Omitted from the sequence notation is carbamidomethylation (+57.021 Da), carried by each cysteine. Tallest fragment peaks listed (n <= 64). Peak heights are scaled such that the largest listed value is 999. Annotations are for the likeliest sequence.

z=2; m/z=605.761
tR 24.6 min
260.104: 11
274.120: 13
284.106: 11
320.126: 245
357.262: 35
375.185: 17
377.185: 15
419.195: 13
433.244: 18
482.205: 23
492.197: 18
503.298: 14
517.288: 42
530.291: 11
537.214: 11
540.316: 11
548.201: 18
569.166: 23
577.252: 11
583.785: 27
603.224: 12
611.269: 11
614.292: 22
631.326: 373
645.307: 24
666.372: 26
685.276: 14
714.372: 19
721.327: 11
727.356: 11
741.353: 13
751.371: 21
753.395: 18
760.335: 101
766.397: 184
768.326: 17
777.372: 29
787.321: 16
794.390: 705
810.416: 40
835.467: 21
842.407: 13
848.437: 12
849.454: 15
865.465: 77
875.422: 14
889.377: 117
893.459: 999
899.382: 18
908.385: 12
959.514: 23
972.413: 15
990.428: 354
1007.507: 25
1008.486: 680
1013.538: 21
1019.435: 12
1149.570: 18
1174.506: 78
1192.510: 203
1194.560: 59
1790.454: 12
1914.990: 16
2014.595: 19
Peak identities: y5 645.307, y6 760.335, y7 889.377, y8 990.428, y9 2+ 577.252, y8-H2O 972.413, b5-H2O 548.201
Proposed peptide: GYTEDYFGMK
Confidence: 0.90
Modified residues: none | Calculated monoisotopic mass: 1209.5012 Da | Backbone bonds with an ion: 5 of 9 | Measured neutral mass: 1209.507 Da | Order not shown by the fragments: Y6-K10

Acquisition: In terms of species, the sample is from Phytophthora nicotianae. Experimental condition: material: zoospore flagella membrane fraction; time: zoospore stage; medium: V8 liquid medium, then 2% water agar for 7 days, zoospores released in water; extract: membrane-enriched (Mem-PER), SDS-PAGE gel band in-gel tryptic digest. The proteins had been digested by trypsin. Data were collected on timsTOF Pro.